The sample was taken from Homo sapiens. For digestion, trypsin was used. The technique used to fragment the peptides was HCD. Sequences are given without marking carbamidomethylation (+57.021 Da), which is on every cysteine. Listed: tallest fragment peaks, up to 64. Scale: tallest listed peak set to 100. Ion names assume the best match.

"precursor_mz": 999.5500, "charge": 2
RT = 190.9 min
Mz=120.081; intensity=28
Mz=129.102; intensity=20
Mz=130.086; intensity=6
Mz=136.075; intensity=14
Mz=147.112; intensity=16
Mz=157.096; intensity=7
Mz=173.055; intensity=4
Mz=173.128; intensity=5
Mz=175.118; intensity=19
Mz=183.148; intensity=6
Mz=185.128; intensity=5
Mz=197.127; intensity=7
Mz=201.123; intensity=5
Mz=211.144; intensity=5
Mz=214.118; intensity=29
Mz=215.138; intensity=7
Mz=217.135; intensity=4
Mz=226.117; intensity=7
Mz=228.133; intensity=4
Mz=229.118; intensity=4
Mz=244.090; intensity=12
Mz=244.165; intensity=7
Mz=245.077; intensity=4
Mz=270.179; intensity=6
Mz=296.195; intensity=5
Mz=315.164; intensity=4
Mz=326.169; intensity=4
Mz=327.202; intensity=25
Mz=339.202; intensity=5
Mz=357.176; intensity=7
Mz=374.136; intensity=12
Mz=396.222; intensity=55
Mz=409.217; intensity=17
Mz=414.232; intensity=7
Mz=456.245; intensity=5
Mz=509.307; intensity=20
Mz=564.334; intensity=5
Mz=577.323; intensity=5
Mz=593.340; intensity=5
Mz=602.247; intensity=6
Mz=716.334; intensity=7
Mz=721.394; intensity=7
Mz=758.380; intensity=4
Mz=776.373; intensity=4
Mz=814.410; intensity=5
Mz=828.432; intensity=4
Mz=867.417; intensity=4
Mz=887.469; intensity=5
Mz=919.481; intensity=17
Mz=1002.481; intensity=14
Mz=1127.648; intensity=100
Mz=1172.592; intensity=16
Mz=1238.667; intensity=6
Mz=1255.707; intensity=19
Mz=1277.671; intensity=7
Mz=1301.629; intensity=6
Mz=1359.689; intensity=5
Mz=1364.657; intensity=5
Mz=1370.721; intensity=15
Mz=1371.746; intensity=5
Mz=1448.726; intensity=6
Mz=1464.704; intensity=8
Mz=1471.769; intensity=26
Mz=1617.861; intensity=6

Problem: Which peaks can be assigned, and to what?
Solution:
175.118 y1
409.217 y3
593.340 y5
721.394 y6
1127.648 y10
564.334 y10++
1255.707 y11
1370.721 y12
1471.769 y13
214.118 b2
327.202 b3
414.232 b4
1238.667 y11-NH3
396.222 b4-H2O
509.307 b5-H2O
173.128 int LS-CO
183.148 int PL-CO
185.128 int AI
197.127 int IT-H2O
201.123 int LS
211.144 int PL
215.138 int IT
226.117 int QP
228.133 int VQ
244.090 int DQ
120.081 Imm-F

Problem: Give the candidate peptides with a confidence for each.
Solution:
  [+43.0058]-GILSITDQPPLVQAIFSR	near certain, 99%

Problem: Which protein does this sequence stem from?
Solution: Serine/threonine-protein phosphatase 6 regulatory ankyrin repeat subunit C (ANKRD52, Q8NB46), residues 2 to 19.

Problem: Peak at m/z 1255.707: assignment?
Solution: That peak, m/z 1255.707, is y11: the last 11 residues (QPPLVQAIFSR), charge 1+.

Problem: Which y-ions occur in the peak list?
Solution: y1, y3, y5, y6, y10, y11, y12 and y13.

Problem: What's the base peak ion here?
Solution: The peak at m/z 1127.648 is the ion y10, which here means the last 10 residues (PPLVQAIFSR), charge 1+.